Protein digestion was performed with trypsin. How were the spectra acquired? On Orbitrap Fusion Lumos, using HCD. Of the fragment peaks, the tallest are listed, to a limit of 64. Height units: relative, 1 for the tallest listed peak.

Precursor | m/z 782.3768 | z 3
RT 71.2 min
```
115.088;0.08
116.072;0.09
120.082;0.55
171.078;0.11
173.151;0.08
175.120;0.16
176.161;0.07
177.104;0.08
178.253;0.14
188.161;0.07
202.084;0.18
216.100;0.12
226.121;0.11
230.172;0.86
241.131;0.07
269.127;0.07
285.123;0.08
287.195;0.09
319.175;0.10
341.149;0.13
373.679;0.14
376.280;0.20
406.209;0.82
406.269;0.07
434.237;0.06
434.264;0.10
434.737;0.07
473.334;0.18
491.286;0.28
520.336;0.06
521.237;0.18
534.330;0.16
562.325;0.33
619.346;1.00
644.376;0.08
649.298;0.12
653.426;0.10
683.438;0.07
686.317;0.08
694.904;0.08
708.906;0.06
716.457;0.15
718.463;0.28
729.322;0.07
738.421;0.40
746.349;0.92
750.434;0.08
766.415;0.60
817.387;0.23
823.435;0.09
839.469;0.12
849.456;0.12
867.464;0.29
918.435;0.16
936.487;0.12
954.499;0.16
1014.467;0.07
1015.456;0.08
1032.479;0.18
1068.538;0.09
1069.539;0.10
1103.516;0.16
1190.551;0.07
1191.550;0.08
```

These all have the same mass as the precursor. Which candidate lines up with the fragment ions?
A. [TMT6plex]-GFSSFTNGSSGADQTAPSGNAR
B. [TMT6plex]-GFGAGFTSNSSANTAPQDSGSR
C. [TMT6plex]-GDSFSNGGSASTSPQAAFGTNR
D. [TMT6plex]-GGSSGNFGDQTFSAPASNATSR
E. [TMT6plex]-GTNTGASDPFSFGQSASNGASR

B, i.e. [TMT6plex]-GFGAGFTSNSSANTAPQDSGSR. Matching the b and y ions to the spectrum gives 3 for A, 21 for B, 2 for C, 3 for D and 2 for E.

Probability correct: 0.99
Interpreted peaks: imm F = 120.082, y1 = 175.120, int SN = 202.084, int NT = 216.100, int PQ = 226.121, intact tag = 230.172, b1 = 287.195, y3 = 319.175, int PQD = 341.149, y7++ = 373.679, y4 = 406.209, a2 = 406.269, b2 = 434.264, b3 = 491.286, y5 = 521.237, a4 = 534.330, b4 = 562.325, b5 = 619.346, y6 = 649.298, y7-NH3 = 729.322, a6 = 738.421, y7 = 746.349, b6 = 766.415, y8 = 817.387, a7 = 839.469, b7-H2O = 849.456, b7 = 867.464, y9 = 918.435, b8-H2O = 936.487, b8 = 954.499, y10-H2O = 1014.467, y10-NH3 = 1015.456, y10 = 1032.479, b9 = 1068.538, b9 isotope = 1069.539, y11 = 1103.516, y12 = 1190.551, y12 isotope = 1191.550